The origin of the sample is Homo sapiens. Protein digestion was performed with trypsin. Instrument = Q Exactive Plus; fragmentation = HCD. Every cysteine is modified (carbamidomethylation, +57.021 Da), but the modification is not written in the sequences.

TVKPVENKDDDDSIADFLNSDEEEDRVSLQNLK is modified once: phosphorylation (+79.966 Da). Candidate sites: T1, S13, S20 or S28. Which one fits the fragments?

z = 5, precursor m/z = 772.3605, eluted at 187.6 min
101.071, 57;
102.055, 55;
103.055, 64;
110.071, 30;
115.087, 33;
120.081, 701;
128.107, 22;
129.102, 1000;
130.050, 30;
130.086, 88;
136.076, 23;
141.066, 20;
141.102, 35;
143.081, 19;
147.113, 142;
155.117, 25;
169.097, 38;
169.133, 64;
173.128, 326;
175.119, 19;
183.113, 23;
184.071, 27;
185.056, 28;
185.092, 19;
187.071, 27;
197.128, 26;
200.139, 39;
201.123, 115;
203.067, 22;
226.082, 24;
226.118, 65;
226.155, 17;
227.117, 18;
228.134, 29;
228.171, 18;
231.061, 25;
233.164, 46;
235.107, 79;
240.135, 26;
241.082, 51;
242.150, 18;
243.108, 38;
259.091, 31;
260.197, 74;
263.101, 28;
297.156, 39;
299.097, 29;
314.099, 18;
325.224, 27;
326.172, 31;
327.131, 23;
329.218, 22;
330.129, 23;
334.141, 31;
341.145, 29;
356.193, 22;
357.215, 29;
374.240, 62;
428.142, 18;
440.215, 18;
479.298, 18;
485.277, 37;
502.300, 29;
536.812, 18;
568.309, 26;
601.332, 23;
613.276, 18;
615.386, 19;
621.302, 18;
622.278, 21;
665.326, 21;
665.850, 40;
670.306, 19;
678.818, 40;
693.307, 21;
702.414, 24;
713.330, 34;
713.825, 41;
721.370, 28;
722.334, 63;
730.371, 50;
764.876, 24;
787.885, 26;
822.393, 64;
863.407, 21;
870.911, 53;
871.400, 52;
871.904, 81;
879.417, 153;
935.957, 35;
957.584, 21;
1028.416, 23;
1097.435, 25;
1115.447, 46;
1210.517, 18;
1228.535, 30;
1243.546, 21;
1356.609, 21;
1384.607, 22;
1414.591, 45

S20 accounts for b13++ at 722.334, y14++ at 871.400 and b16++ at 871.904, which S13 cannot do. Judged by y11++ at 665.850, y12++ at 730.371 and y13++ at 787.885, the fit is to S20 and not to S28. Looking at b2 at 201.123, b13++ at 722.334 and b16++ at 871.904, the match is with S20, not with T1. The modified site is S20, giving TVKPVENKDDDDSIADFLNS[Phospho]DEEEDRVSLQNLK.

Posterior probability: 0.99
Explained peaks:
mz,ion
147.113,y1
260.197,y2
374.240,y3
502.300,y4
615.386,y5
702.414,y6
957.584,y8
479.298,y8++
536.812,y9++
601.332,y10++
665.850,y11++
730.371,y12++
787.885,y13++
871.400,y14++
201.123,b2
329.218,b3
621.302,b11++
1356.609,b12
678.818,b12++
722.334,b13++
871.904,b16++
129.102,y1-H2O
130.086,y1-NH3
357.215,y3-NH3
485.277,y4-NH3
721.370,y12-H2O++
822.393,y14-H3PO4++
879.417,y15-H3PO4++
935.957,y16-H3PO4++
183.113,b2-H2O
670.306,b12-NH3++
713.330,b13-H2O++
713.825,b13-NH3++
863.407,b16-NH3++
173.128,a2
169.133,int. PV-CO
185.056,int. DS-H2O
187.071,int. AD
197.128,int. PV
200.139,int. LN-CO
203.067,int. DS
226.155,int. KP
228.134,int. LN
228.171,int. VK
231.061,int. DD
235.107,int. DF-CO
241.082,int. EE-H2O
242.150,int. LQ
243.108,int. QN
259.091,int. EE
263.101,int. DF
325.224,int. VKP
326.172,int. PVE
334.141,int. ADF
356.193,int. LQN
440.215,int. PVEN
568.309,int. PVENK
101.071,Imm-Q
102.055,Imm-E
120.081,Imm-F